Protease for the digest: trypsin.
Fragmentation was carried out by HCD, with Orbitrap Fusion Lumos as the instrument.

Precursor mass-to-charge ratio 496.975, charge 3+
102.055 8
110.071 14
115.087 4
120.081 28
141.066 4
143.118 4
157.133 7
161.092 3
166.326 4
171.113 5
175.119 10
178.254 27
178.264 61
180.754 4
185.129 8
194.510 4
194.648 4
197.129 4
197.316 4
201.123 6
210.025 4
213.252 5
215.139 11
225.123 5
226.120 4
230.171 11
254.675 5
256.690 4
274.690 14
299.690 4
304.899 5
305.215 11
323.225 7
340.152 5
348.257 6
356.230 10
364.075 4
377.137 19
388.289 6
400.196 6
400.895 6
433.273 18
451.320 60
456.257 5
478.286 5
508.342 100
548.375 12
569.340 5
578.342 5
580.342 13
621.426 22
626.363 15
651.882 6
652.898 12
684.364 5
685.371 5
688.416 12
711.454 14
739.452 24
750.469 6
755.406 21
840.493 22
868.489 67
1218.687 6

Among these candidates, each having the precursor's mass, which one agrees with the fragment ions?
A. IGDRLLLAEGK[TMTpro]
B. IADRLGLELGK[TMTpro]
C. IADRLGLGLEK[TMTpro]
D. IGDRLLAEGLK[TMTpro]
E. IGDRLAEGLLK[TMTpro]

B, namely IADRLGLELGK[TMTpro]. Number of matched b and y ions: 5 for A, 13 for B, 9 for C, 7 for D and 5 for E.

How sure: 0.99
Fragment assignments: [(102.055, "imm(E)"), (143.118, "internal LG-CO"), (157.133, "a2"), (171.113, "internal LG"), (185.129, "b2"), (254.675, "y2²⁺"), (305.215, "whole tag"), (451.320, "y1"), (456.257, "b4"), (508.342, "y2"), (569.340, "b5"), (621.426, "y3"), (626.363, "b6"), (652.898, "y9²⁺"), (688.416, "y10²⁺"), (711.454, "a7"), (739.452, "b7"), (750.469, "y4"), (840.493, "a8"), (868.489, "b8")]